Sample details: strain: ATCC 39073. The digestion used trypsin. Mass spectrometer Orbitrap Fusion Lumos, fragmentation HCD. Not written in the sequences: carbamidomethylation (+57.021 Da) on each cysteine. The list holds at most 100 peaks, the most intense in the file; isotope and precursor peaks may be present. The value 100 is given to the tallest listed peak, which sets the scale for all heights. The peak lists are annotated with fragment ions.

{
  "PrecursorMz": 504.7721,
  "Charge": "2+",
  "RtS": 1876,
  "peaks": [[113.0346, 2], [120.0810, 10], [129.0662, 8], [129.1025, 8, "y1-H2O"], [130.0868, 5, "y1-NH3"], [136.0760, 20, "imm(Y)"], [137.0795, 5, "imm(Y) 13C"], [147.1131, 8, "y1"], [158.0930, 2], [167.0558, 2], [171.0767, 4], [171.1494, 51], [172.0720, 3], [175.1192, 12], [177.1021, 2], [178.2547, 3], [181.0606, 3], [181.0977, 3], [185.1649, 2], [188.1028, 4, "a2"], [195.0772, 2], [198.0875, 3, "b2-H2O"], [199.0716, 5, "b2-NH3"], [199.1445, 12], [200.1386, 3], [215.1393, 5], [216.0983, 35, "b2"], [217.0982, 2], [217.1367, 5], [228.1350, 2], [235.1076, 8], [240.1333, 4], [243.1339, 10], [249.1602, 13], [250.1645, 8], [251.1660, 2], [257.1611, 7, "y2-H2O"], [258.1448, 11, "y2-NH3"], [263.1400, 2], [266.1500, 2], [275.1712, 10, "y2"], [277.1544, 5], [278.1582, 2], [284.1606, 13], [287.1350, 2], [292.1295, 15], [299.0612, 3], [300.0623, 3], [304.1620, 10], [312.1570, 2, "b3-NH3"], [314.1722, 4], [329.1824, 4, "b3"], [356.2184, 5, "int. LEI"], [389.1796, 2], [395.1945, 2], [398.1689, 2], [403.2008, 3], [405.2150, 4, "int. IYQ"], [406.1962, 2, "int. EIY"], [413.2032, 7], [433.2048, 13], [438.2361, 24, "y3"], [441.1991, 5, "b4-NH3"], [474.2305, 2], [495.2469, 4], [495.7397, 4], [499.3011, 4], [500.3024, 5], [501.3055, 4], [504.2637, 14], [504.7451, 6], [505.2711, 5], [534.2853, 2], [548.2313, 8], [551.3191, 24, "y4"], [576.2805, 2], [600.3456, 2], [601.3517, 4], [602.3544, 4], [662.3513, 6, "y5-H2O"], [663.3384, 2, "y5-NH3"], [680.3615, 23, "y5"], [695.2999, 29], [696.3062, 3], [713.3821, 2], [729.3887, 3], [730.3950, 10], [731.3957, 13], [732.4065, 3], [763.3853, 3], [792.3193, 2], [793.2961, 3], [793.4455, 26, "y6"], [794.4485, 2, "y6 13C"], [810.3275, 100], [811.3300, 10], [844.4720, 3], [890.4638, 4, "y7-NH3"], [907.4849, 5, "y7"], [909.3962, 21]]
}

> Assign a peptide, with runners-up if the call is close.
TNLEIYQK [99%]
Probable second peptide in the scan: VVDFDEER/2 at m/z 504.74, with y1 175.12, b2 199.14, y2 304.16, b3 314.17, y3 433.20, y4 548.23, y5 695.30, y6 810.33, y7 909.40